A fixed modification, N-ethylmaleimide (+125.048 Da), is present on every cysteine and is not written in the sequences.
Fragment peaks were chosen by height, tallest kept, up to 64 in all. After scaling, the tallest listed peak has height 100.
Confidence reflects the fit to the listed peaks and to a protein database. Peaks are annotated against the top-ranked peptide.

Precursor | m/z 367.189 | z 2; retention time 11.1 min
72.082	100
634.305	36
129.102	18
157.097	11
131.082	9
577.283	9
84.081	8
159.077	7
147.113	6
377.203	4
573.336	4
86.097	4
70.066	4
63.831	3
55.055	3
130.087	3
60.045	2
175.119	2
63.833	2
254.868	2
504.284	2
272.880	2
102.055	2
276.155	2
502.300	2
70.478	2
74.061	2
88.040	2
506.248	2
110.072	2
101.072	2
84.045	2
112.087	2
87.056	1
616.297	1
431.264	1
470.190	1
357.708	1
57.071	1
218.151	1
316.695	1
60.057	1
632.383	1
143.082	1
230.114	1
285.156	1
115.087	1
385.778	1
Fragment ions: 72.082 = V immonium, 634.305 = y6+, 129.102 = a2+, 157.097 = b2+, 577.283 = y5+, 84.081 = K-NH3 immonium, 147.113 = y1+, 377.203 = y3+, 130.087 = y1-NH3+, 102.055 = E immonium, 276.155 = y2+, 74.061 = T immonium, 506.248 = y4+, 84.045 = E-H2O immonium, 616.297 = y6-H2O+
Putative IDs:
- VGAETEK	high
Elemental formula: C30H52N8O13; Theoretical neutral mass: 732.3654 Da; Intensity explained: 73%; Backbone bonds with an ion: 6 of 6; From protein: E1 ubiquitin-activating enzyme (Uba1, Q8T0L3); Protein positions: 687-693; Order taken from the database: none

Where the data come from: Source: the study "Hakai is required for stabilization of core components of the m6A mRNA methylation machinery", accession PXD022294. Organism of origin: Drosophila melanogaster. Conditions of this sample: strain: S2R+; material: cells; genotype: control knockdown (lacZ dsRNA). The peptides result from digestion with trypsin. Tandem mass spectra were obtained on Q Exactive Plus by means of HCD fragmentation.